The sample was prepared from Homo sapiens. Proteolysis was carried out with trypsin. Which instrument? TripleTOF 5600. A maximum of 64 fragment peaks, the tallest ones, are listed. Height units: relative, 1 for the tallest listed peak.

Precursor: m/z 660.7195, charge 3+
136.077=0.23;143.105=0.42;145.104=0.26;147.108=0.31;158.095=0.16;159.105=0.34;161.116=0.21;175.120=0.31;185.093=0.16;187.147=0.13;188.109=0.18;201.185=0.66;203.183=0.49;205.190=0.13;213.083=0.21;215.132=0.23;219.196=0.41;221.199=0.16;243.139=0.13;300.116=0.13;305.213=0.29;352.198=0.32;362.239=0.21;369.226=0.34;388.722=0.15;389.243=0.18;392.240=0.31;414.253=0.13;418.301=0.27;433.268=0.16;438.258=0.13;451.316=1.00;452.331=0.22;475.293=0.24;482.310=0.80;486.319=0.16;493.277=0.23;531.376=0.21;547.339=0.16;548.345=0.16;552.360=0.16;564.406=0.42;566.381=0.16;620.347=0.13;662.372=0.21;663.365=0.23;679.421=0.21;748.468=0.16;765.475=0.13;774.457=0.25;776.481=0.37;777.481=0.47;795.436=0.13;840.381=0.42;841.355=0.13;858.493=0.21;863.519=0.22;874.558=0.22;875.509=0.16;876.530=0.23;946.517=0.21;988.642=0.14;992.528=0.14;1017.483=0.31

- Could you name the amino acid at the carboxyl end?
  K (lysine).

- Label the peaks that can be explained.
  cleaved tag (305.213) | b1 (392.240) | y1 (451.316) | y2 (564.406) | y3 (679.421) | b5 (774.457) | y4 (776.481) | y5 (863.519) | b6 (875.509)

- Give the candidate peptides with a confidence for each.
  (itraq8)-STPAITLESPDIK(itraq8)
Confidence in the match: secure

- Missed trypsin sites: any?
  No.

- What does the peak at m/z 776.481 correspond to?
  The peak at m/z 776.481 is assigned to y4, which represents the last 4 residues (PDIK), charge 1+.

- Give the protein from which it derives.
  NADH-cytochrome b5 reductase 3 (CYB5R3, P00387), residues 30 to 42.

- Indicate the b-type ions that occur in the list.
  b1, b5 and b6.